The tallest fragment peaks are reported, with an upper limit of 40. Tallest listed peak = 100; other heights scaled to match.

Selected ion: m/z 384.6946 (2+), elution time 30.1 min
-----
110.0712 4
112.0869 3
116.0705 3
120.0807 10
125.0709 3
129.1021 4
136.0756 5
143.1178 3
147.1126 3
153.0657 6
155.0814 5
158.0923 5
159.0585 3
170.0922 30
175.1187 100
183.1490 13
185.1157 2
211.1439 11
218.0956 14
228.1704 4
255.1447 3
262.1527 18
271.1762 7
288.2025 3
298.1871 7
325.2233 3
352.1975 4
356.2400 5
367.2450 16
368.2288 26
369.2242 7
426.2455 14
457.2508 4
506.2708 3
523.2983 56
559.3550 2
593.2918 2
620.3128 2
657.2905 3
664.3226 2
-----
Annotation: 112.0869 (immonium R-NH3), 155.0814 (internal-PG), 158.0923 (y1-NH3), 175.1187 (y1), 218.0956 (a2), 255.1447 (y2-NH3), 262.1527 (y5++), 352.1975 (y3-NH3), 369.2242 (y3), 426.2455 (y4), 506.2708 (y5-NH3), 523.2983 (y5)
Interpretation: NMPGPPR (highly likely, 95%)
Modifications: none; Chemical formula: C32H53N11O9S; Calculated mass: 767.3748 Da; Precursor error: -0.3 ppm; Intensity explained: 56%; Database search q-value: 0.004; Precursor neutral mass: 767.375 Da; Residues the ladder does not order: N1-M2

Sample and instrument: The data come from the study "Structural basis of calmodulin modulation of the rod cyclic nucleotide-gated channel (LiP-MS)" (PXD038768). Organism of origin: Bos taurus. Conditions of this sample: material: rod outer segment membranes. Digestion: trypsin. Instrument: Orbitrap Exploris 480, HCD.